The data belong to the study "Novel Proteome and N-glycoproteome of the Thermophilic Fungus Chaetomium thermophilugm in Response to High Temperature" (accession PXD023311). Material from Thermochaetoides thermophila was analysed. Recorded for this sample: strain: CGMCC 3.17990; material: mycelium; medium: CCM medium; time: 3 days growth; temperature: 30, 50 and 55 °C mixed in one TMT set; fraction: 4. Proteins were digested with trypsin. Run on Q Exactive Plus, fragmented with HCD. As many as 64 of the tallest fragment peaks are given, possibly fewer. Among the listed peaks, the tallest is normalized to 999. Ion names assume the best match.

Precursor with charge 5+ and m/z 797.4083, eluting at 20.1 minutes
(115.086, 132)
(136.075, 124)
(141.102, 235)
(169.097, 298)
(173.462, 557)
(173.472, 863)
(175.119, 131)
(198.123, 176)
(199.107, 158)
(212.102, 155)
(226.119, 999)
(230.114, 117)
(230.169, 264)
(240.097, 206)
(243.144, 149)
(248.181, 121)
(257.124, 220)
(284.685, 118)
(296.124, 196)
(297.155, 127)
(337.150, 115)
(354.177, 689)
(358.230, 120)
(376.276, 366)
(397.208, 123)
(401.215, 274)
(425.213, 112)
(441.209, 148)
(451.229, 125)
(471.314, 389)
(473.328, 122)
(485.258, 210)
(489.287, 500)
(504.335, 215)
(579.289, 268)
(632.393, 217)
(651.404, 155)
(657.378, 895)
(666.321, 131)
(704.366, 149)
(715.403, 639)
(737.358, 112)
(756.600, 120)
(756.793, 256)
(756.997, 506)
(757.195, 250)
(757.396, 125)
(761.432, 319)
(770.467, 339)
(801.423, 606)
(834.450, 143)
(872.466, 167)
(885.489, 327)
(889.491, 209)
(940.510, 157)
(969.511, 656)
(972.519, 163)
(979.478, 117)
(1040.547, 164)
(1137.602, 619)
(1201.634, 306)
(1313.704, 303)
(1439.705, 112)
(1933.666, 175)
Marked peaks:
* 175.12 = y(1)
* 230.17 = tag ion
* 297.16 = internal QPA
* 354.18 = internal QQP
* 397.21 = internal PAID
* 401.22 = y(7)++
* 425.21 = internal QQPA
* 441.21 = internal QPSQ
* 485.26 = y(9)++
* 489.29 = b(3)
* 657.38 = b(5)
* 666.32 = internal PQPSQQ
* 704.37 = y(6)
* 770.47 = b(6)
* 801.42 = y(7)
* 872.47 = y(8)
* 885.49 = b(7)
* 969.51 = y(9)
* 972.52 = b(8)
* 1040.55 = y(10)
* 1137.60 = y(11)
* 1201.63 = b(10)
Putative IDs: {"(+229.16)-TSAPAIDSTQPTPQPSQQPAQTPESAPAPAPTQSVNR": "probable, 90%"}
Modifications: a TMT 6/10/11-plex tag on the N-terminus
Formula: C166[13C]4H273N48[15N]O61
Precursor error: +4.5 ppm
Intensity explained: 40%
Bonds covered: 13 of 36
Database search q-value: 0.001
Neutral mass: 3982.005 Da
Stretches of unproven order: T1-A3, P4-A5, T9-Q10, P11-A26, T32-N36